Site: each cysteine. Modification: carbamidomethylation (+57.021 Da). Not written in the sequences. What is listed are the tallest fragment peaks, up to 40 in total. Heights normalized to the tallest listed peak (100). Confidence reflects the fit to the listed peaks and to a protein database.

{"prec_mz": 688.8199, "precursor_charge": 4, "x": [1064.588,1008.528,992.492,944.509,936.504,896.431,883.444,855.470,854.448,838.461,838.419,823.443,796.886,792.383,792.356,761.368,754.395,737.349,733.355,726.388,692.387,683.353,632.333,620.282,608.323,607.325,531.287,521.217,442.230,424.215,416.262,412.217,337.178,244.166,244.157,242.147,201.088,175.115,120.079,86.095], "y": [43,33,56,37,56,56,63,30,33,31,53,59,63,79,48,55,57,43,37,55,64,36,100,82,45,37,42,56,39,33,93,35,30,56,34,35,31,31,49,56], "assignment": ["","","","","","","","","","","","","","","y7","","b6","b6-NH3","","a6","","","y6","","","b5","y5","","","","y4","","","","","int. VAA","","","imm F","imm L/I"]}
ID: RTTTFFQFCNADSGTLLCTDVAAR
Estimated confidence: high, 90%
Not ruled out: none
Modified residues: only the fixed ones
Molecular formula: C117H182N34O39S2
Precursor mass error: -8.7 ppm
Explained intensity: 31%
Cleavages seen: 6 of 23
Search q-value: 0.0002
Protein match: ATP-dependent RNA helicase DDX18 (DDX18, Q9NVP1)
Residues: 464-487

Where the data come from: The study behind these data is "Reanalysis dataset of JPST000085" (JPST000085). The sample was prepared from Homo sapiens. Experimental condition: strain: 585A1 induced pluripotent stem cell line; material: cells. The protease used was trypsin. Instrument | TripleTOF 5600.